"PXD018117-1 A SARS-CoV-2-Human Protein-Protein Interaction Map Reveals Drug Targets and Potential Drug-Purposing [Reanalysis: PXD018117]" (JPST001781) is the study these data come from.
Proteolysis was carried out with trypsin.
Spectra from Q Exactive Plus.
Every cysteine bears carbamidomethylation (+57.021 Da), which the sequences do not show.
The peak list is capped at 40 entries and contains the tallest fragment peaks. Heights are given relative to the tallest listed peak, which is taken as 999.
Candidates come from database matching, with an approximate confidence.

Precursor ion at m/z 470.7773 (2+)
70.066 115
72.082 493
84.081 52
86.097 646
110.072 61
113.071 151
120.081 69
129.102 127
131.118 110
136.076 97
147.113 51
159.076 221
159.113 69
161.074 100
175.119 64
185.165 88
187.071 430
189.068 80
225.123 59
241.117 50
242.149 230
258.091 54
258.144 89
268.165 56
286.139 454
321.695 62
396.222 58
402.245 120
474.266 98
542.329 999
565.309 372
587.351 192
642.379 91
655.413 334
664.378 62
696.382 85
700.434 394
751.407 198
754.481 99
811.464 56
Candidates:
1. DAVIPGLQK (tentative, 50%)
2. DAVIPGIQK (tentative, 50%)
Observed mass: 939.540 Da
Annotation, taking the likeliest candidate:
147.11 y1
542.33 y5
655.41 y6
754.48 y7
187.07 b2
286.14 b3
129.10 y1-18
159.08 a2
258.14 a3
242.15 int. LQ
268.17 int. IPG
396.22 int. PGLQ
70.07 Imm-P
72.08 Imm-V
84.08 Imm-K-17
86.10 Imm-L/I